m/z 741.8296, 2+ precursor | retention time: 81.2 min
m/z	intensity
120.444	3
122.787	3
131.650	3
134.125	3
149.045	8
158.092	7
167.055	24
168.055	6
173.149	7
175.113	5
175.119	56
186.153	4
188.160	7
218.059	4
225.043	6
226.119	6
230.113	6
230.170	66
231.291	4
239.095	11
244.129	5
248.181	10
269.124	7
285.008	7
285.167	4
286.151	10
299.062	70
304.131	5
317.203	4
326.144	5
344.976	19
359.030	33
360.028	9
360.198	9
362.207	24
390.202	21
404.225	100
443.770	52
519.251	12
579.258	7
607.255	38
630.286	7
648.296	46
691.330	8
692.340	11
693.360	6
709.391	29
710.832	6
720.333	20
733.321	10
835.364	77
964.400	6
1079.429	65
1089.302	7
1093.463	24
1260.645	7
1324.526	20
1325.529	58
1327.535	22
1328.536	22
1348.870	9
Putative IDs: {"(+229.16)-C(+57.02)GC(+57.02)LDEDTQR": "very strong, 99%"}
Modified residues: a TMT 6/10/11-plex tag on the N-terminus, carbamidomethylation on C1 and carbamidomethylation on C3; Precursor mass error: +0.3 ppm; Explained intensity: 54%; Bonds covered: 7 of 9; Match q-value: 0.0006; Taxon: Homo sapiens
Marked peaks: y1 175.119, y3 404.225, y4 519.251, y5 648.296, y9 1093.463, b1 390.202, b3 607.255, b4 720.333, b5 835.364, b6 964.400, b7 1079.429, y1-NH3 158.092, y2-H2O 285.167, y2-NH3 286.151, y5-H2O 630.286, a1 362.207, a3 579.258, a4 692.340, prec-NH3^2 733.321, internal-GC(+57.02) 218.059, internal-TQ 230.113, cleaved tag 230.170

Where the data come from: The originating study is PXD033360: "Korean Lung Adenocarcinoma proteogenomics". Sample from Homo sapiens. Sample details: material: lung tissue; clinical group: never-smoker lung adenocarcinoma without EGFR or ALK alteration; extract: tryptic peptides, high-pH reversed-phase fraction, global proteome; fraction: 3. Digestion protease: trypsin. MS/MS on Q Exactive, fragmentation by HCD.